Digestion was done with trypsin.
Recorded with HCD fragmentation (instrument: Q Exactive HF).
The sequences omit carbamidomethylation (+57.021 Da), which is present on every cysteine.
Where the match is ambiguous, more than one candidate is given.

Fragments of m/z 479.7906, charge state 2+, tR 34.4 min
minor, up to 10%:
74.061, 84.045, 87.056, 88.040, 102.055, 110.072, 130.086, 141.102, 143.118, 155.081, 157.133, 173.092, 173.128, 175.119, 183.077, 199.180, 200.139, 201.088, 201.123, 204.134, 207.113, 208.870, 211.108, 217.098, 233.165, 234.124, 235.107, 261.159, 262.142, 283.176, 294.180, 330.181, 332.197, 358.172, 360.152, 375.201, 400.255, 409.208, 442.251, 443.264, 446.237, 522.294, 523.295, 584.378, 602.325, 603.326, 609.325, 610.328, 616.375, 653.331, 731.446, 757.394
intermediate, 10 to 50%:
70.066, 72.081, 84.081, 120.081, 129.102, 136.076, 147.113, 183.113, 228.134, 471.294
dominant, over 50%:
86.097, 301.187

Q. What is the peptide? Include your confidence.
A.
  LNFLAVPGK - 99%

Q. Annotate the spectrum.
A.
- imm P, 70.066
- imm V, 72.081
- imm K-17, 84.081
- imm L/I, 86.097
- imm N, 87.056
- imm F, 120.081
- y1-18, 129.102
- y1-17, 130.086
- y1, 147.113
- int. PG, 155.081
- a2, 200.139
- y2, 204.134
- b2-17, 211.108
- b2, 228.134
- int. FL-28, 233.165
- int. FL, 261.159
- y3-18, 283.176
- y3, 301.187
- int. FLA, 332.197
- b3-17, 358.172
- b3, 375.201
- y4, 400.255
- int. NFLA, 446.237
- y5, 471.294
- y6, 584.378
- y7, 731.446

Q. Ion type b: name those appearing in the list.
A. b2 and b3.

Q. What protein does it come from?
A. Uncharacterized protein (pdam_00010603, A0A3M6TW66, Pocillopora damicornis), residues 703 to 711 (other genes whose proteins hold it: 2).